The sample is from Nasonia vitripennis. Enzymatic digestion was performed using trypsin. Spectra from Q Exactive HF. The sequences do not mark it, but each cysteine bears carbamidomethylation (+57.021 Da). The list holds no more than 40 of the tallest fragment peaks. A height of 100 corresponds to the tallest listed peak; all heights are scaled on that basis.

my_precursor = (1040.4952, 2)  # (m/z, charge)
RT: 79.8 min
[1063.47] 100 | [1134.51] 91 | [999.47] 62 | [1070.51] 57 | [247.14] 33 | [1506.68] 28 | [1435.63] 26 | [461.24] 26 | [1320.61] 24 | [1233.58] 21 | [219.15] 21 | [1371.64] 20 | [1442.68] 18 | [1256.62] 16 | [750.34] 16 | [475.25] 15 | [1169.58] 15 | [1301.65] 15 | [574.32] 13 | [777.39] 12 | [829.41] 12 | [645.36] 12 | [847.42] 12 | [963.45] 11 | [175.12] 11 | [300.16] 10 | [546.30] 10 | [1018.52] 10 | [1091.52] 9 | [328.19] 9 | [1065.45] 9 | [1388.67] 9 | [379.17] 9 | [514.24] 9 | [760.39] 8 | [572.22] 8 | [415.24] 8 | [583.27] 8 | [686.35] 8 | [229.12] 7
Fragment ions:
y1: 175.12
y3: 379.17
y6: 750.34
y9: 1063.47
y10: 1134.51
y11: 1233.58
y12: 1320.61
y13: 1435.63
y14: 1506.68
b2: 247.14
b4: 461.24
b5: 574.32
b6: 645.36
b7: 760.39
b8: 847.42
y6-CH4SO: 686.35
y9-CH4SO: 999.47
y10-CH4SO: 1070.51
y11-CH4SO: 1169.58
y12-CH4SO: 1256.62
y13-CH4SO: 1371.64
y14-CH4SO: 1442.68
b8-H2O: 829.41
a2: 219.15
int. DL: 229.12
int. DLA: 300.16
int. VDL: 328.19
Matches: {"FVVDLADSVAPTDIEEGM(ox)R": 0.99}
Mods: oxidation on M18; Molecular formula: C89H142N22O33S; Error: -3.5 ppm; Intensity explained: 84%; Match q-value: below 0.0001; Taxon: Nasonia vitripennis; Residues the ladder does not order: F1-V2, V3-D4, P11-D13, I14-E16, G17-M18